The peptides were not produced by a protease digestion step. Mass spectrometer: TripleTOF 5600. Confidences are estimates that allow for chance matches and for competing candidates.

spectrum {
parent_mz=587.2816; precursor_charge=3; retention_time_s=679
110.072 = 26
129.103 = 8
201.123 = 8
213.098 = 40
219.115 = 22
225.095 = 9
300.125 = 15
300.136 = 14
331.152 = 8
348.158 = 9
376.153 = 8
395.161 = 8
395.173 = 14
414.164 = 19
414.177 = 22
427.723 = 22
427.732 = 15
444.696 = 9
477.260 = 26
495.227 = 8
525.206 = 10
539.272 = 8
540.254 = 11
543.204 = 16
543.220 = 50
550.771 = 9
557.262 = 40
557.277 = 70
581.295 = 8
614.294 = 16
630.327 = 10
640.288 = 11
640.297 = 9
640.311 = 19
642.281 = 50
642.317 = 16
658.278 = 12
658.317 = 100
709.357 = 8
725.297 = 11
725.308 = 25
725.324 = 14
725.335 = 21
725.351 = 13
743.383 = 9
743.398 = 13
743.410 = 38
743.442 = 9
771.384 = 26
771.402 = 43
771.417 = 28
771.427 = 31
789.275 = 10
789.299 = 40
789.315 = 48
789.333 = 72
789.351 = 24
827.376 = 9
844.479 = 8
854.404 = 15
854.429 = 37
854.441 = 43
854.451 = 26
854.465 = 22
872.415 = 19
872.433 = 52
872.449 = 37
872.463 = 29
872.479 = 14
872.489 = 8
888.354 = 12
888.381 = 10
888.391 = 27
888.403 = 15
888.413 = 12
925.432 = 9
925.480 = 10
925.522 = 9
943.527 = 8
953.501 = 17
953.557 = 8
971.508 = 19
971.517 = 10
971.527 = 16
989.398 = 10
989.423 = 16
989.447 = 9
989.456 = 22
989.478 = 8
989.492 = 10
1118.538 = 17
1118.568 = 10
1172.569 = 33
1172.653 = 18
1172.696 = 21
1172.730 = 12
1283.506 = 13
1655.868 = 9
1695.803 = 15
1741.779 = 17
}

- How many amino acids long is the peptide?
  Peptide length = 16 residues.

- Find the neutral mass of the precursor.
  The neutral mass is 1758.823 Da, from (m/z − 1.00728) × 3.

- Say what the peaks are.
  - y2, 213.098
- y3, 300.125
- y4, 414.177
- y5, 543.220
- y6, 642.281
- y7, 789.315
- y7²⁺, 395.161
- y8, 888.391
- y8²⁺, 444.696
- y9, 989.447
- y9²⁺, 495.227
- b5, 557.262
- b6, 658.317
- b7, 771.402
- b8, 872.449
- b9, 971.517
- b10, 1118.538
- y5-H2O, 525.206
- y7-CH4SO, 725.324
- b6-H2O, 640.311
- b8-H2O, 854.441
- b8-H2O²⁺, 427.723
- b9-H2O, 953.501
- b9-H2O²⁺, 477.260
- b10-H2O²⁺, 550.771
- a7, 743.410
- a9, 943.527
- int(TVM(+15.99)), 348.158
- int(M(+15.99)VE), 376.153
- imm H, 110.072

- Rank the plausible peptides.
  1) RPSTDTITVM(+15.99)VENSHG	99%

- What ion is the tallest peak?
  That's b6 at m/z 658.317, in other words the first 6 residues (RPSTDT), charge 1+.

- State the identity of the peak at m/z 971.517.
  m/z 971.517 corresponds to b9, i.e. the first 9 residues (RPSTDTITV), charge 1+.

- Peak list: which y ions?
  y2, y3, y4, y5, y6, y7, y8 and y9.